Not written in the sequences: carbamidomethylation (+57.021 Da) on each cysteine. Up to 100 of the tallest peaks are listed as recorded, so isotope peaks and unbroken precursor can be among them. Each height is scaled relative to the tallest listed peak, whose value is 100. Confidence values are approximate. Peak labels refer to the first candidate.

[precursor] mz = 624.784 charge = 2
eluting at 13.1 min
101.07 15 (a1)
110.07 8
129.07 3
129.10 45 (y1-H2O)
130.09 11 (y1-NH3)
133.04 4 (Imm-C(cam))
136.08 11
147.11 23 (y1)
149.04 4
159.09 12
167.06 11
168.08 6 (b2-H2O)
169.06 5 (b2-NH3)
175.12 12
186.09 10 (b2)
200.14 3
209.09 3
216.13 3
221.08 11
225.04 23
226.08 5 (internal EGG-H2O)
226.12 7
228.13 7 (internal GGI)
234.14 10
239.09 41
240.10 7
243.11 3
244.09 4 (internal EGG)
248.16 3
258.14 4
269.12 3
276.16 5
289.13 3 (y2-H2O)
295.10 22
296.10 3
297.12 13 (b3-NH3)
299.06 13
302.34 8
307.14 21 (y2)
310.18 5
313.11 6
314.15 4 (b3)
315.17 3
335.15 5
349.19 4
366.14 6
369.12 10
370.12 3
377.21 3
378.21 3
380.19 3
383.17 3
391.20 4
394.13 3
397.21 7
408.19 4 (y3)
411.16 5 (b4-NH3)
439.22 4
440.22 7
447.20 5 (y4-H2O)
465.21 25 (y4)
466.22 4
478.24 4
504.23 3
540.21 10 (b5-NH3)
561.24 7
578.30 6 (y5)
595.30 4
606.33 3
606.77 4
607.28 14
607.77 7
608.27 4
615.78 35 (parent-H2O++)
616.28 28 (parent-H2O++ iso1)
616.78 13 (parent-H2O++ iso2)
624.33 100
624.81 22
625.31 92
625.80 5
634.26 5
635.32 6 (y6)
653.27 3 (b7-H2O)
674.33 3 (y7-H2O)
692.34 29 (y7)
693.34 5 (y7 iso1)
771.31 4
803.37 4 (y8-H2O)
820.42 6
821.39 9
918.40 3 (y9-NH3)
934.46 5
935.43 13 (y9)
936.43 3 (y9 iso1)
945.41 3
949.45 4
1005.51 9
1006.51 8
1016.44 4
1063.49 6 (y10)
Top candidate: QGQNEGGIGTCK - almost certain
Modifications: only the fixed ones | Monoisotopic mass: 1247.5564 Da | Bond coverage: 9 of 11 | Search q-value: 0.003 | Protein match: Peroxiredoxin / Thioredoxin peroxidase (QR46_0018, A0A132P0L8) | Location: 89-100 | Order taken from the database: Q1-G2, N4-E5

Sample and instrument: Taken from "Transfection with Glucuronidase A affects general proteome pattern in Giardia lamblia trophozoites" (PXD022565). Taxonomy: Giardia duodenalis assemblage B. Experimental condition: strain: WBC6; material: trophozoites; genotype: wild type (untransfected); medium: modified TYI-S-33. Enzyme used for proteolysis: trypsin. Instrument = Q Exactive HF; fragmentation = HCD.